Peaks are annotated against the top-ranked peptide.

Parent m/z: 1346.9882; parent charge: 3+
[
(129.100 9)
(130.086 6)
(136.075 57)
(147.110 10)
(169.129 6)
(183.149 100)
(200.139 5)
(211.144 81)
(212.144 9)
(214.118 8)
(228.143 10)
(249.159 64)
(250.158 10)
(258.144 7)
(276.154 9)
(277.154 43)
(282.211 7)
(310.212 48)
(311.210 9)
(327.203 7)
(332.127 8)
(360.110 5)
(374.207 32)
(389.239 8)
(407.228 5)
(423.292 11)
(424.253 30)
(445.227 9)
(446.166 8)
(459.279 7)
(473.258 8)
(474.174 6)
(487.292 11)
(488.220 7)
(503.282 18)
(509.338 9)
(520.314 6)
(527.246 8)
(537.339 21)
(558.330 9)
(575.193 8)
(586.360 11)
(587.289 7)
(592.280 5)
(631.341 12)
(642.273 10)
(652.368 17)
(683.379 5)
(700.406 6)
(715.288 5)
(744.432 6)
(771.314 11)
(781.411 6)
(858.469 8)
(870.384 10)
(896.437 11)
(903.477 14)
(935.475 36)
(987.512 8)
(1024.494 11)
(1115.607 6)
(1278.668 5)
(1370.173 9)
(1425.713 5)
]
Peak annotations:
mz,ion
147.110,y(1)
276.154,y(2)
389.239,y(3)
503.282,y(4)
631.341,y(5)
744.432,y(6)
858.469,y(7)
987.512,y(8)
1115.607,y(9)
1278.668,y(10)
935.475,y(15)(2+)
1370.173,y(23)(2+)
277.154,b(2)
374.207,b(3)
487.292,b(4)
586.360,b(5)
700.406,b(6)
130.086,y(1)-NH3
258.144,y(2)-H2O
903.477,y(15)-CH4SO(2+)
683.379,b(6)-NH3
249.159,a(2)
310.212,int PIV
327.203,int IVN
332.127,int PSM[Oxidation]
424.253,int PIVN
527.246,int PVTND
537.339,int PIVNL
592.280,int PSM[Oxidation]LF
642.273,int PVTNDD
652.368,int PIVNLD
136.075,imm Y
Sequence: LYPIVNLDEDQPVTNDDEVPSM[Oxidation]LFYKENLQNLEK [confident]
Mods: oxidation on M22; Chemical formula: C179H276N42O62S; Monoisotopic mass: 4037.9456 Da; Backbone bonds with an ion: 17 of 33; Protein's organism: Saccharomyces cerevisiae; Measured neutral mass: 4037.943 Da; Order not fixed by the main ion series: L1-Y2, L7-Q11, P12-V19, P20-F24

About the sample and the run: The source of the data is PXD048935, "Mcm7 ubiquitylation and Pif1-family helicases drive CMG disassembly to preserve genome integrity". Sample species: Saccharomyces cerevisiae. Recorded for this sample: strain: W303 background; material: cell extract immunoprecipitate; time: mid S-phase; extract: IgG immunoprecipitation, gel lane cut into 40 slices. The digestion used trypsin. Source instrument: Orbitrap Exploris 480.